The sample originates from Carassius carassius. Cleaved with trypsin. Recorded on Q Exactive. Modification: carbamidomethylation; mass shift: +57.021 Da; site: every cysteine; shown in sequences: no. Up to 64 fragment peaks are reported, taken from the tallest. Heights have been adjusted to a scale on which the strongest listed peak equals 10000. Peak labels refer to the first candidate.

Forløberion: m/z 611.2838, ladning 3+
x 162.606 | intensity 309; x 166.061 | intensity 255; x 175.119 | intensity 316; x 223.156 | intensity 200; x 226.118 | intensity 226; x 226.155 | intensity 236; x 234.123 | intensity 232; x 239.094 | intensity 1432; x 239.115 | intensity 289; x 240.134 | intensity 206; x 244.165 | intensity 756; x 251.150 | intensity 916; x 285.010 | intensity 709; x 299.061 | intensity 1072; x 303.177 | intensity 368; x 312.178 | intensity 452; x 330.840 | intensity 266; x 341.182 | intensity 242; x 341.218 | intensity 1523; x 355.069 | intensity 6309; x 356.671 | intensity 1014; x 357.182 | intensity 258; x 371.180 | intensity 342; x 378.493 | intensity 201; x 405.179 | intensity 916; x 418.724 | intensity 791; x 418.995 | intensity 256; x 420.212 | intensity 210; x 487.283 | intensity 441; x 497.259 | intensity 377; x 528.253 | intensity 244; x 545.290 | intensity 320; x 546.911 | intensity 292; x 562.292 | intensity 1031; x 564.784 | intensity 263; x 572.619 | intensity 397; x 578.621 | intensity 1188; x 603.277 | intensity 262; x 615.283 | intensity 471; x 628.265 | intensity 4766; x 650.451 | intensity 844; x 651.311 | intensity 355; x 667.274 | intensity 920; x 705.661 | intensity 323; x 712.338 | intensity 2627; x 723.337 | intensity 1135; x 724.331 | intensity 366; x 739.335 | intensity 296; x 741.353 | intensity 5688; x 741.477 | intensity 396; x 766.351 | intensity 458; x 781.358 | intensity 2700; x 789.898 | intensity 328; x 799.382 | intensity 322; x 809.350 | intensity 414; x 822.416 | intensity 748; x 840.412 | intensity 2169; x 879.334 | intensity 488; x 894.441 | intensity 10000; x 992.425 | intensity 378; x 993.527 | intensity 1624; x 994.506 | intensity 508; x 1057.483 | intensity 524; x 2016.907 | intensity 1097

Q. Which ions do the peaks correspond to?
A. y1 +R at 175.119; y2 +H at 312.178; y4 +SE at 528.253; y5 +S at 615.283; y6 +P at 712.338; y6++ at 356.671; y7 +S(ph) at 879.334; y8 +I at 992.425; b2 +HT at 239.115; b6 at 628.265; b7 +I at 741.353; b7++ at 371.180; y7-H3PO4 at 781.358; y8-H3PO4 at 894.441; y9-H3PO4++ at 497.259; b7-H2O at 723.337; b7-NH3 at 724.331; b8-H2O at 822.416; p-H3PO4+++ at 578.621

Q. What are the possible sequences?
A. HTSTSNIVIS(ph)PSSEHR (secure, 99%)